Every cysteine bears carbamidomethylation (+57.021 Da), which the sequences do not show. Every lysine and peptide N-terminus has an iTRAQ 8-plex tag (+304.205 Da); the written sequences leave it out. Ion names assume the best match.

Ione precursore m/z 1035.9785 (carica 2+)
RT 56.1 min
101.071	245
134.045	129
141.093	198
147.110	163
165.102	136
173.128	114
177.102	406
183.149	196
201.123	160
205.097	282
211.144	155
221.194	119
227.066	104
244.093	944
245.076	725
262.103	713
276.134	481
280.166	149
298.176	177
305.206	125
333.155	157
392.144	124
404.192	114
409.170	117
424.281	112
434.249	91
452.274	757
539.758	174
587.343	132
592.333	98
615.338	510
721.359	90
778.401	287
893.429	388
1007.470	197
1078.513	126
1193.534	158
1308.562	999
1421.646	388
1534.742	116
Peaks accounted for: 134.045 -> y1 +D | 262.103 -> y2 +Q | 409.170 -> y3 +F | 452.274 -> b1 +F | 615.338 -> b2 +Y | 778.401 -> b3 +Y | 893.429 -> b4 +D | 1007.470 -> b5 +N | 1078.513 -> b6 +A | 1193.534 -> b7 +D | 1308.562 -> b8 +D | 1421.646 -> b9 +L | 1534.742 -> b10 +L | 244.093 -> y2-H2O | 245.076 -> y2-NH3 | 392.144 -> y3-NH3 | 424.281 -> a1 | 587.343 -> a2 | 177.102 -> int(GF-CO) | 205.097 -> int(GF) | 276.134 -> int(FQ) | 333.155 -> int(GFQ) | 404.192 -> int(AGFQ) | 101.071 -> imm. Q
Potential peptides:
* FYYDNADDLLAGFQD (99%)
Chemical formula: C88[13C]7H131N20[15N]O31 | Share of listed intensity explained: 79% | Neutral mass: 2069.942 Da | Residues the ladder does not order: A11-G12

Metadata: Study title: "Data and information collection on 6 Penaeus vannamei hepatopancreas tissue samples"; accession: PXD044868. Derived from Penaeus vannamei. Sample details: material: hepatopancreas; treatment: white spot syndrome virus infection; time: 12 h post infection. Digest: trypsin. Measurements were performed with Q Exactive HF as the instrument.